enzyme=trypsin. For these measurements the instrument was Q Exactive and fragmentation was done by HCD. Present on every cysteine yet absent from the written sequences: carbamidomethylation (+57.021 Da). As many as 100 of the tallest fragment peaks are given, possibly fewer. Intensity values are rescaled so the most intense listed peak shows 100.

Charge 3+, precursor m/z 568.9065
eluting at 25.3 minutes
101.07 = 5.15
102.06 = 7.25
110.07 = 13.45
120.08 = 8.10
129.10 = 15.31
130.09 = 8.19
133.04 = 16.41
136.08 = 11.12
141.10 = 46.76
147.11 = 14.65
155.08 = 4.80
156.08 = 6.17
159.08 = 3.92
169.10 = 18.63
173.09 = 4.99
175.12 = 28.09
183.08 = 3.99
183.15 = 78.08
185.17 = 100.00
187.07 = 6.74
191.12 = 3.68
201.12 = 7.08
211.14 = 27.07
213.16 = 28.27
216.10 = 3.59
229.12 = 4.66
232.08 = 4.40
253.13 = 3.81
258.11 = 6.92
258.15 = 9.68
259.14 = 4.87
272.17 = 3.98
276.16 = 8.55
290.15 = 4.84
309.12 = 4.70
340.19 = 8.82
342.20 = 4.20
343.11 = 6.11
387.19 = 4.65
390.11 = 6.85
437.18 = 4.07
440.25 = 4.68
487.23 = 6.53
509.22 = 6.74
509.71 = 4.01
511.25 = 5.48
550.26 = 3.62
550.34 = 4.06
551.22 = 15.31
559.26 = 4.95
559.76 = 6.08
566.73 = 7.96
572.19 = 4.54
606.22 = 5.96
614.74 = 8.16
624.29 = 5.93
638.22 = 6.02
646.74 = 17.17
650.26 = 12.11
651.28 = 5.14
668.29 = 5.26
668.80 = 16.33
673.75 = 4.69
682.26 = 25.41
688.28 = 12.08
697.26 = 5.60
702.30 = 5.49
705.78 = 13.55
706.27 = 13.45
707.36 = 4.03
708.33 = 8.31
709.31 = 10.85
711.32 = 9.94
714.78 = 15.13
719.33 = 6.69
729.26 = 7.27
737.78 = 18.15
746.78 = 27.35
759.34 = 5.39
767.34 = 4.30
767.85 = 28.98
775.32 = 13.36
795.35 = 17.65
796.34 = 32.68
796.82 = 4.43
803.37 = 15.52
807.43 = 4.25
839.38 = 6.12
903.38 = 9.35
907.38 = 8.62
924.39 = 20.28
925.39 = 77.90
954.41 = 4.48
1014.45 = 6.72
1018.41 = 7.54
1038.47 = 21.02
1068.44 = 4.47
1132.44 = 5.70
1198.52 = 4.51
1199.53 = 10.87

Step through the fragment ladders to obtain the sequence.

The precursor at m/z 568.9065, charge 3+, has a neutral mass of 1703.698 Da.

The y series is read from the C-terminus and starts from water plus a proton (19.018):
y1 175.12: +156.10 = R
y2 290.15: +115.03 = D
y3 437.18: +147.03 = M(+15.99)
y4 551.22: +114.04 = N
y5 688.28: +137.06 = H
y6 775.32: +87.04 = S
y7 903.38: +128.06 = Q
y8 1018.41: +115.03 = D
y9 1132.44: +114.03 = N
From the final y ion to the whole peptide (MH+): 572.26 = a gap of unknown composition

For the b series, read from the N-terminus and start from a proton (1.007):
b2 213.16: +212.15 = a gap, perhaps L/I + V
b3 342.20: +129.04 = E

Given the precursor mass, the b ion at 342.20 and the y ion at 1132.44 break bonds that are 231.07 apart: a gap, perhaps A + C(+57.02)

Sequence with mass gaps: (212.15 Da)E(231.07 Da)NDQSHNM(ox)DR.

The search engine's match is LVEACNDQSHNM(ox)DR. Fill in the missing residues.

212.15 Da is LV, whose residues add up to 212.152.
231.07 Da is AC(cam), whose residues add up to 231.068.
The peptide's calculated mass is 1703.699 Da.

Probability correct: 99%
Ions assigned: 101.07 [imm(Q)], 102.06 [imm(E)], 110.07 [imm(H)], 133.04 [imm(C(cam))], 175.12 [y1], 185.17 [a2], 213.16 [b2], 290.15 [y2], 342.20 [b3], 390.11 [internal CND], 437.18 [y3], 487.23 [y4-CH4SO], 509.71 [y8++], 551.22 [y4], 566.73 [y9++], 614.74 [y10-CH4SO++], 624.29 [y5-CH4SO], 638.22 [y10-NH3++], 646.74 [y10++], 650.26 [y11-CH4SO++], 673.75 [y11-NH3++], 682.26 [y11++], 688.28 [y5], 711.32 [y6-CH4SO], 714.78 [y12-CH4SO++], 737.78 [y12-H2O++], 746.78 [y12++], 775.32 [y6], 839.38 [y7-CH4SO], 903.38 [y7], 954.41 [y8-CH4SO], 1018.41 [y8], 1068.44 [y9-CH4SO], 1132.44 [y9]